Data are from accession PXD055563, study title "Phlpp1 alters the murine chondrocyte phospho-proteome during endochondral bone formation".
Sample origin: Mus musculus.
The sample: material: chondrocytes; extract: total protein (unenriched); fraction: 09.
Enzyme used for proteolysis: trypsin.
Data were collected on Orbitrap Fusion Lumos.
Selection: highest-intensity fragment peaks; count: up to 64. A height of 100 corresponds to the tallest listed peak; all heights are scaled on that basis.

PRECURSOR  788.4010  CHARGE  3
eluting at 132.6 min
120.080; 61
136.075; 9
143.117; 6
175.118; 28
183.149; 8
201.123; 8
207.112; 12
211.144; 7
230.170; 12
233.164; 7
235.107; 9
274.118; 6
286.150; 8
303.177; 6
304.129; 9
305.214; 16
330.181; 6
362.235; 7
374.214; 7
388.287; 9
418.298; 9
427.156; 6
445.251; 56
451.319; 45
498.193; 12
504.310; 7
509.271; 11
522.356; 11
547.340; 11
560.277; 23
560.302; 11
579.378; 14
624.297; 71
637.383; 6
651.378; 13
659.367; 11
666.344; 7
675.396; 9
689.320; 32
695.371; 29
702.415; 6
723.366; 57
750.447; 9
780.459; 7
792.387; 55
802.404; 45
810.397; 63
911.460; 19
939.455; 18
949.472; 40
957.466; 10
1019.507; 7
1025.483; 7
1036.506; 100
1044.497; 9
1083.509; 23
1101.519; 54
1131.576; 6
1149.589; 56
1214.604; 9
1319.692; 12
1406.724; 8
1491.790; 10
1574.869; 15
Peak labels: 1036.506 is y9; 624.297 is b3; 810.397 is b5; 120.080 is imm. F; 723.366 is b4; 445.251 is y4; 1149.589 is y10; 792.387 is b5-H2O; 1101.519 is b8; 802.404 is y7; 949.472 is y8; 689.320 is y6; 695.371 is a4; 175.118 is y1; 1083.509 is b8-H2O; 560.277 is y5; 939.455 is b6-H2O; 305.214 is tag ion; 207.112 is SF-CO internal; 1319.692 is y12; 509.271 is b2; 560.302 is b3-CH4SO; 659.367 is b4-CH4SO; 957.466 is b6; 235.107 is SF internal; 1214.604 is b9; 1044.497 is b7; 286.150 is y2-NH3; 1406.724 is y13; 201.123 is LS internal; 374.214 is y3; 362.235 is b1; 303.177 is y2; 1131.576 is y10-H2O
Leading candidate: [TMTpro]-GM[Oxidation]DVSFSGILSFIEDAAQR
Est. probability: 99%
Modifications: a TMTpro tag on the N-terminus and oxidation on M2; Elemental formula: C97[13C]7H164N24[15N]2O34S; Calculated monoisotopic mass: 2362.1800 Da; Precursor mass error: +0.5 ppm; Share of listed intensity explained: 76%; Bonds covered: 18 of 18; Source protein: tRNA N6-adenosine threonylcarbamoyltransferase (Osgep, Q8BWU5); Protein positions: 199-217; Protein's organism: Mus musculus